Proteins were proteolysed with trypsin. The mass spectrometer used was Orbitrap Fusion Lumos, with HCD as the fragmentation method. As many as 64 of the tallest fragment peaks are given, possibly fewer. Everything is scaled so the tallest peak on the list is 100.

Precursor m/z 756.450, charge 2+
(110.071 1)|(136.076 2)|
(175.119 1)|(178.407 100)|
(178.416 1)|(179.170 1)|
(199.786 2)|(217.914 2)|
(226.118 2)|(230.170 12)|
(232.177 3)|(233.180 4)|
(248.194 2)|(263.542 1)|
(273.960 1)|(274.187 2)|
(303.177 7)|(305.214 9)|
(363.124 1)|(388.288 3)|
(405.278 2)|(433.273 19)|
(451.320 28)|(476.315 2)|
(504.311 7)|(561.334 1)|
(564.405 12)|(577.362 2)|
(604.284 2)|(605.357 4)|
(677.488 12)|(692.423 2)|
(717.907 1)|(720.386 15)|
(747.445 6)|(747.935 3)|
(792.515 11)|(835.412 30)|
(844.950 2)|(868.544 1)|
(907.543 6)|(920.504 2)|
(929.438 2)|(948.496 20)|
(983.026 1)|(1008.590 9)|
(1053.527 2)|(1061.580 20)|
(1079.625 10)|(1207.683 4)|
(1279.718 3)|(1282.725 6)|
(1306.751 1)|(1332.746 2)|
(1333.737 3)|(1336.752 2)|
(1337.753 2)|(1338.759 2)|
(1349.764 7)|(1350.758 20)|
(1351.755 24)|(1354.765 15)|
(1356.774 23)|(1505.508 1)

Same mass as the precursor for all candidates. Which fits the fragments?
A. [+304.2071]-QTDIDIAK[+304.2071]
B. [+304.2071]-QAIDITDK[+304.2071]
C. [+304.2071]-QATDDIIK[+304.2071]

Candidate C: [+304.2071]-QATDDIIK[+304.2071]. b and y ions matched to peaks: 4 for A, 6 for B and 14 for C.

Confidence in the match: confident, 99%
Fragment ions:
  451.320 y1
  564.405 y2
  677.488 y3
  792.515 y4
  907.543 y5
  1008.590 y6
  1079.625 y7
  433.273 b1
  504.311 b2
  605.357 b3
  720.386 b4
  835.412 b5
  948.496 b6
  1061.580 b7
  405.278 a1
  476.315 a2
  577.362 a3
  920.504 a6
  747.445 parent-18^2+
  747.935 parent-17^2+
  305.214 tag ion